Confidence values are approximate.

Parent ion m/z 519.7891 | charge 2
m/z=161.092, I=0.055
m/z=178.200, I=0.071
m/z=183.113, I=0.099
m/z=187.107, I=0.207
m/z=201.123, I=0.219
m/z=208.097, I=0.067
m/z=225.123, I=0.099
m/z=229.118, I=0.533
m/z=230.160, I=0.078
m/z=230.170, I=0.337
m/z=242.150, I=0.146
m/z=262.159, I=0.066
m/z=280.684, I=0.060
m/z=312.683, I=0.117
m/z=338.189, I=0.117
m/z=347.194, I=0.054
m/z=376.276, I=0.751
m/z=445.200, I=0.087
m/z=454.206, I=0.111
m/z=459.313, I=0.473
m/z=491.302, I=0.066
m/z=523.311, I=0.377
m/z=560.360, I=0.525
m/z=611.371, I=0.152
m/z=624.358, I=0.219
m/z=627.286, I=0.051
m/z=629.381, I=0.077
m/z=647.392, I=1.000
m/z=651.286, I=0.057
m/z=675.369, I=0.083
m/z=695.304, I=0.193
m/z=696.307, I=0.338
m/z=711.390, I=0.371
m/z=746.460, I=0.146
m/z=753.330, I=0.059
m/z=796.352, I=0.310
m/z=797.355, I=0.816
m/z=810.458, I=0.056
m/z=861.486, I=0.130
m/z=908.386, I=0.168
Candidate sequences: {"LDVSTM[+15.9949]K[+229.1629]": "very strong, 99%"}
Formula: C41[13C]4H80N9[15N]O15S
Intensity explained: 58%
Backbone bonds with an ion: 5 of 6
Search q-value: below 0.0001
From protein: Cytidine monophosphate-N-acetylneuraminic acid hydroxylase (Cmah, Q61419)
Neutral mass: 1037.564 Da
Stretches of unproven order: L1-D2
Ions assigned: {"201.123": "a2", "229.118": "b2", "230.170": "tag ion", "347.194": "y4-H2O^2", "376.276": "y1", "459.313": "y2-CH4SO", "523.311": "y2", "560.360": "y3-CH4SO", "624.358": "y3", "647.392": "y4-CH4SO", "711.390": "y4", "746.460": "y5-CH4SO", "810.458": "y5", "861.486": "y6-CH4SO"}

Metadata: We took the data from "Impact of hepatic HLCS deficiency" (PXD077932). Source organism: Mus musculus. Sample details: run type: fraction series; material: liver; genotype: Hlcs floxed; time: 24 h fasted; tmt mix: eGFP-injected control and iCre-injected Hlcs liver knockout; fraction: 23. Protein digestion was performed with trypsin. Fragmentation by HCD; spectra measured on Orbitrap Fusion Lumos.